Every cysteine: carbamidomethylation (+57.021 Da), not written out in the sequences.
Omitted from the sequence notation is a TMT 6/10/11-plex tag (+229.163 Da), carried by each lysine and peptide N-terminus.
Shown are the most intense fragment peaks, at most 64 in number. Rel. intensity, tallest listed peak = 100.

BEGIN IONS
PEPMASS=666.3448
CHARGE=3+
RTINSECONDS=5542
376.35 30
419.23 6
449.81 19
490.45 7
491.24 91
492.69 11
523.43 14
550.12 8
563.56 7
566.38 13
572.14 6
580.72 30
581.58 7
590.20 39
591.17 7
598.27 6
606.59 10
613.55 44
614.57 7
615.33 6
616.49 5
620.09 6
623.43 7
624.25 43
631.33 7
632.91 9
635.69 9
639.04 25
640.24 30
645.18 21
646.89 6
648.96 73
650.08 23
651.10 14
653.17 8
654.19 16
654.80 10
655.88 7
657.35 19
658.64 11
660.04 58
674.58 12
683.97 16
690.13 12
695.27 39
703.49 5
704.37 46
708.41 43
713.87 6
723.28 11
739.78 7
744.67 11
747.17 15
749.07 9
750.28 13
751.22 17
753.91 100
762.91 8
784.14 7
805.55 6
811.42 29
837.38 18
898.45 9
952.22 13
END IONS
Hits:
  HAALEFFDSCVDK (secure)
Chemical formula: C84[13C]8H139N19[15N]2O26S
Calculated monoisotopic mass: 1996.0130 Da
Explained intensity: 47%
Cleavages seen: 8 of 12
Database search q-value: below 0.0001
Source protein: DENN domain-containing protein 4B (Dennd4b, Q3U1Y4)
Protein positions: 643-655
Species: Mus musculus
Residues whose order the peaks leave open: H1-E5
Labelled peaks: 376.35 y1 or b5^2+ | 419.23 y5^2+ | 449.81 b6^2+ | 491.24 y2 | 523.43 b7^2+ | 550.12 y7^2+ | 580.72 b8^2+ | 590.20 y3 | 591.17 y3 13C | 624.25 b9^2+ or y8^2+ | 695.27 b10-H2O^2+ | 704.37 b10^2+ | 744.67 y10^2+ or b11-H2O^2+ | 750.28 y4 | 751.22 b5 | 753.91 b11^2+ | 811.42 b12^2+ | 837.38 y5 | 898.45 b6 | 952.22 y6

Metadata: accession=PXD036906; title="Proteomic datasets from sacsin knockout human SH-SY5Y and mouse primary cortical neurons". In terms of species, the sample is from Mus musculus. Proteins were subjected to digestion with trypsin. Method used for fragmentation: CID. Expect fragment mass errors of up to 0.5 m/z.